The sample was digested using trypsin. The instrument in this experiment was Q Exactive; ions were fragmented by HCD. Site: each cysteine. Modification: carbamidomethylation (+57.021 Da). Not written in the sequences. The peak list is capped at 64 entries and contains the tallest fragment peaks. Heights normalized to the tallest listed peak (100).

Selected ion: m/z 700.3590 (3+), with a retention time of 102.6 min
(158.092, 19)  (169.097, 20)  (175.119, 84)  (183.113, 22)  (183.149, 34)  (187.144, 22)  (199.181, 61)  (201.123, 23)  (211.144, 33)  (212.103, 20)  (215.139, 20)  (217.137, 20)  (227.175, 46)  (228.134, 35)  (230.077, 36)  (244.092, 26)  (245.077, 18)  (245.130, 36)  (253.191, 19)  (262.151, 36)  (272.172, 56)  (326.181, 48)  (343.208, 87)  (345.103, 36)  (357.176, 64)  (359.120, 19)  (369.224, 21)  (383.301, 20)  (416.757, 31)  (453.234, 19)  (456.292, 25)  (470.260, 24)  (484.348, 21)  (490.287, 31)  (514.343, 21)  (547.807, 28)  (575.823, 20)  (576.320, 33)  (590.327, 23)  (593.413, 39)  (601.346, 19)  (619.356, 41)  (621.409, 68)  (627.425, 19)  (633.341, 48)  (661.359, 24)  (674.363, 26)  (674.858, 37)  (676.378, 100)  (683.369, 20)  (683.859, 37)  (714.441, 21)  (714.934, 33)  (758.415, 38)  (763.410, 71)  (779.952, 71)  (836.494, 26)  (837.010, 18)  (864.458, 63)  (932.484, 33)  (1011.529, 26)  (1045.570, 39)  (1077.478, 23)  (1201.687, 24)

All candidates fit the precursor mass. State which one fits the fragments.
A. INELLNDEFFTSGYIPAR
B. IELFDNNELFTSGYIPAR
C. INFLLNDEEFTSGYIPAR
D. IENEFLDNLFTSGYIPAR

(A)
The number of matched b and y ions is 11 for A, 8 for B, 9 for C and 9 for D.

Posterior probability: 0.90
Peak labels:
  676.378 y6
  343.208 y3
  175.119 y1
  763.410 y7
  357.176 b3
  864.458 y8
  326.181 y3-NH3
  619.356 y5
  228.134 b2
  1011.529 y9
  456.292 y4
  470.260 b4
  359.120 internal NDE
  158.092 y1-NH3
  453.234 b4-NH3